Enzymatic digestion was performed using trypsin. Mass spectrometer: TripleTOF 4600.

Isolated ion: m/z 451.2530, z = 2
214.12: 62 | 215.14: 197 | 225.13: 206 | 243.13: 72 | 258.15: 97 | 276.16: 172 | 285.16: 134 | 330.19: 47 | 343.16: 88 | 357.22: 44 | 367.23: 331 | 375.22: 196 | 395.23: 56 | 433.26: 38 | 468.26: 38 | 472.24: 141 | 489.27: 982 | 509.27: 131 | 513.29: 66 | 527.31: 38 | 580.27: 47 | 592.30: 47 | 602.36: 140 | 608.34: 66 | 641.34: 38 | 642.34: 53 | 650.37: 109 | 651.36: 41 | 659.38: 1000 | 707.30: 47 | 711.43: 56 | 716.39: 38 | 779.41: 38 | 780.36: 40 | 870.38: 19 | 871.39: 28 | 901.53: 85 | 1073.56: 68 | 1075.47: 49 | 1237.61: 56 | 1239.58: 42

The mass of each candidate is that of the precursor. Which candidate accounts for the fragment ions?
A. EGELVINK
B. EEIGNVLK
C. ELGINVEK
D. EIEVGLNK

C, ELGINVEK.

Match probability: 0.99
Peak identities:
214.12  NV internal
215.14  a2
243.13  b2
258.15  y2-H2O
276.16  y2
285.16  GIN internal
330.19  y6(2+)
343.16  NVE internal
375.22  y3
395.23  b4-H2O
472.24  y4-NH3
489.27  y4
509.27  b5-H2O
602.36  y5
608.34  b6-H2O
642.34  y6-NH3
659.38  y6